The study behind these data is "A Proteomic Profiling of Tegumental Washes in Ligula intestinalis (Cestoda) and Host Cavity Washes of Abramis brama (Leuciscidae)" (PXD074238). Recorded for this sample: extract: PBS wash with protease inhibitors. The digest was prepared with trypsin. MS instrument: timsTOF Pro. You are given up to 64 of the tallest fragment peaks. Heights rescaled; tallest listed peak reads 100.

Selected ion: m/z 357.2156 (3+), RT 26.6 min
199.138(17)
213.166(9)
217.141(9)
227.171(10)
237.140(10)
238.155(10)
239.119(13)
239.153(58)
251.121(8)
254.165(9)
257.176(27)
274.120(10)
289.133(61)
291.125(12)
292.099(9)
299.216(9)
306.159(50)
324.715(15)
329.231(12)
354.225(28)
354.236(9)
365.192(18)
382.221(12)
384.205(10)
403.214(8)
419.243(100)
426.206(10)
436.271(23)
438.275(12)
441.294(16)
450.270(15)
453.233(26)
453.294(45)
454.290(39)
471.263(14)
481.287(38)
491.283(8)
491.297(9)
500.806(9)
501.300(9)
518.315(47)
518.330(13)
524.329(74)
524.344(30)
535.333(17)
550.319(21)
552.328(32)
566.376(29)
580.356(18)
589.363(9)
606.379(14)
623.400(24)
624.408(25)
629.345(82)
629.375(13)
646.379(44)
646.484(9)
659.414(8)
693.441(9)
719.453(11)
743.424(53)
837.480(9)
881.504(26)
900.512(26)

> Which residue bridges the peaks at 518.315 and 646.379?
A difference of 128.064 is observed; it matches glutamine (Q), residue mass 128.059.

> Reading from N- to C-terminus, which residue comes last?
Arginine, symbol R.

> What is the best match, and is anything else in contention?
AVRPQVLMR
Conf.: high
Runners-up: nothing close

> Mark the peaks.
306.159 y2, 419.243 y3, 518.315 y4, 646.379 y5, 743.424 y6, 450.270 y7++, 552.328 b5, 289.133 y2-NH3, 629.345 y5-NH3, 491.283 y8-NH3++, 299.216 a3, 382.221 int. RPQ, 438.275 int. PQVL, 481.287 int. VRPQ

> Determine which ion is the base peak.
The identity of the m/z 419.243 peak is y3: the last 3 residues (LMR), charge 1+.

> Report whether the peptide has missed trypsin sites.
It has none.

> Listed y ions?
y2, y3, y4, y5, y6 and y7.